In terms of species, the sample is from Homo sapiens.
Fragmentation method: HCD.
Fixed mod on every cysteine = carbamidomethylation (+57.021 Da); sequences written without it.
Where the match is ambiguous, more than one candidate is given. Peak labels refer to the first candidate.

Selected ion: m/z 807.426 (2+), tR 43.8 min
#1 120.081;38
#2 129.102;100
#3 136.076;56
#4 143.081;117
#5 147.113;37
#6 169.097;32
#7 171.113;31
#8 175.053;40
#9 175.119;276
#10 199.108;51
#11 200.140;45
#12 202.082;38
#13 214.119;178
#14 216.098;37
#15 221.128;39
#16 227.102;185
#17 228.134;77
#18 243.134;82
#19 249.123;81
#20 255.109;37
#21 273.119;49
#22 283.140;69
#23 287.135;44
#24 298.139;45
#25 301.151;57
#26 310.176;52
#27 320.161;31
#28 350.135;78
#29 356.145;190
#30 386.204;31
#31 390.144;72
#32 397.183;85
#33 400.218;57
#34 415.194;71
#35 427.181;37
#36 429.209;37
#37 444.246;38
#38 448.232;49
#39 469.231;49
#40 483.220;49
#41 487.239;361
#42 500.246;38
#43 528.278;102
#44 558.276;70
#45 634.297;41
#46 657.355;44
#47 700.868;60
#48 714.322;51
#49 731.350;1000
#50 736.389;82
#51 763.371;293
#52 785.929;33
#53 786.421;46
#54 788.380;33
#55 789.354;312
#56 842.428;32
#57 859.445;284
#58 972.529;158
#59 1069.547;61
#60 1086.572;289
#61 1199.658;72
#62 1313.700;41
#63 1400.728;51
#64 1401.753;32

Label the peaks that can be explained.
y1 +R = 175.12 | y3 +CL = 448.23 | y5 +GE = 634.30 | y6 +P = 731.35 | y7 +K = 859.45 | y8 +L = 972.53 | y9 +N = 1086.57 | y10 +L = 1199.66 | y11 +N = 1313.70 | y11++ = 657.36 | y12 +S = 1400.73 | y12++ = 700.87 | y13++ +A = 736.39 | b1 +[Carbamyl]-V = 143.08 | b2 +A = 214.12 | b3 +S = 301.15 | b4 +N = 415.19 | b5 +L = 528.28 | y6-NH3 = 714.32 | y9-NH3 = 1069.55 | b3-H2O = 283.14 | b4-H2O = 397.18 | int(NL-CO) = 200.14 | int(SN) = 202.08 | int(NL) = 228.13 | int(ASN-H2O) = 255.11 | int(ASN) = 273.12 | int(ASNL) = 386.20 | int(SNLN) = 429.21

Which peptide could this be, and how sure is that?
[Carbamyl]-VASNLNLKPGECLR
Posterior probability: 99%

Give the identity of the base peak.
mz=731.350; ion=y6; description=the last 6 residues (PGECLR), charge 1+

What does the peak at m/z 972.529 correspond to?
It is y8 at m/z 972.529: the last 8 residues (LKPGECLR), charge 1+.

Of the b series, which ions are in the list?
b1, b2, b3, b4 and b5.

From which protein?
Galectin-1 (LGALS1, P09382), residues 6 to 19.